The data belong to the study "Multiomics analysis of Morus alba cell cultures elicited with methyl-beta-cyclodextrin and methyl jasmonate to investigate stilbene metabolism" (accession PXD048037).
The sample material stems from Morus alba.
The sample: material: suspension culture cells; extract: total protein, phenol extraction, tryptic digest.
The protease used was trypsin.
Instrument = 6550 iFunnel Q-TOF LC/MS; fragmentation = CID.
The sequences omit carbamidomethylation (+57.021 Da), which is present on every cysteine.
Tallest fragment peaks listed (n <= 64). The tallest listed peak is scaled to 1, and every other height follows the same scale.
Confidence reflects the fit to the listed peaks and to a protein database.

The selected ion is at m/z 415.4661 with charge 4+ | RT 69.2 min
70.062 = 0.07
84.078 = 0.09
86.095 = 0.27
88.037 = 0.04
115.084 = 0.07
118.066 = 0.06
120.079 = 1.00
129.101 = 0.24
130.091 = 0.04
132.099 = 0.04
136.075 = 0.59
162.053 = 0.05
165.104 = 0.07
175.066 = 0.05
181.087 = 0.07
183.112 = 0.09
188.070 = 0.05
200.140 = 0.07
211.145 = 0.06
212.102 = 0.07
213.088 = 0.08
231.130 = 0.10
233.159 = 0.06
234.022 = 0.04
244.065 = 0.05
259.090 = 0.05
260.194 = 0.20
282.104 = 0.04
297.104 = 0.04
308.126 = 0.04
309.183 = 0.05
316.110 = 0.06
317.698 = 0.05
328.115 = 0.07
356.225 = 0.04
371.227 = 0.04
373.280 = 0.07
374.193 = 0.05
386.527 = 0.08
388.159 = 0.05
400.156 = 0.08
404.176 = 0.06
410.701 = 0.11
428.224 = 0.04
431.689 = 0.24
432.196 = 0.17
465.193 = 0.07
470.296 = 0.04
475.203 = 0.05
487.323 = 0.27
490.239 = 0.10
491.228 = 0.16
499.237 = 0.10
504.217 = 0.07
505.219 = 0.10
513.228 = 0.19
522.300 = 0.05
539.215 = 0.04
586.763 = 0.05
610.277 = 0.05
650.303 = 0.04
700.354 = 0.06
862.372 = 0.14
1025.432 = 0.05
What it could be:
1) LHHFDPDYFNIKI (prob. 99%)
Mods: none
Molecular formula: C80H111N19O20
Calculated monoisotopic mass: 1657.8253 Da
Precursor error: +6.0 ppm
Intensity explained: 53%
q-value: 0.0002
From protein: Eukaryotic translation initiation factor 3 subunit I (L484_004610, W9SJS4)
Observed mass: 1657.835 Da
Matched peaks: 120.08 -> imm F, 136.08 -> imm Y, 86.10 -> imm L/I, 487.32 -> y4, 431.69 -> b7++, 260.19 -> y2, 513.23 -> b8++, 862.37 -> b7, 213.09 -> internal-DP, 373.28 -> y3, 70.06 -> imm P, 504.22 -> b8-H2O++, 328.12 -> internal-DPD, 309.18 -> y5-NH3++, 1025.43 -> b8, 586.76 -> b9++, 317.70 -> y5++, 650.30 -> b5, 470.30 -> y4-NH3